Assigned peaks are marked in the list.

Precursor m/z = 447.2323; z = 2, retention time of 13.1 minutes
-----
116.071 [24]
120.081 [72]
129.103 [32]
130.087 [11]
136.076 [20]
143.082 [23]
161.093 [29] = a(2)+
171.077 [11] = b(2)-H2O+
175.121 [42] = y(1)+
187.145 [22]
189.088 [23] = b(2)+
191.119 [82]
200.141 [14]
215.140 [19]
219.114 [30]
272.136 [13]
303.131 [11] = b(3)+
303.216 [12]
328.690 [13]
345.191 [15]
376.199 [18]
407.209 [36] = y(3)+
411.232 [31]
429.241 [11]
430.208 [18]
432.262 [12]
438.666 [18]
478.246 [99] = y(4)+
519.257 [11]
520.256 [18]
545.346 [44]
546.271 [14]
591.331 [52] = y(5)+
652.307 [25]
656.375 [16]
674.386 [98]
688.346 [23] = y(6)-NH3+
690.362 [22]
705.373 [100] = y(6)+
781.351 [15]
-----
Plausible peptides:
1. STNLATMR - 99%
Chemical formula: C35H64N12O13S; Error: +7.2 ppm; Cleavages seen: 5 of 7; Source protein: Phosphoenolpyruvate synthase (DVU_2739, Q727W5); Organism: Nitratidesulfovibrio vulgaris; Neutral mass: 892.450 Da; Residues the ladder does not order: S1-T2, T6-M7

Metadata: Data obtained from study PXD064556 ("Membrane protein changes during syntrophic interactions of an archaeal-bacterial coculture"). Species in the dataset: Nitratidesulfovibrio vulgaris str. Hildenborough and Methanococcus maripaludis S2. Sample details: material: whole cells; medium: CCMA medium, anaerobic, 37 °C; time: stationary phase. The peptides come from proteins digested with trypsin. MS/MS on Orbitrap Exploris 480, fragmentation by HCD.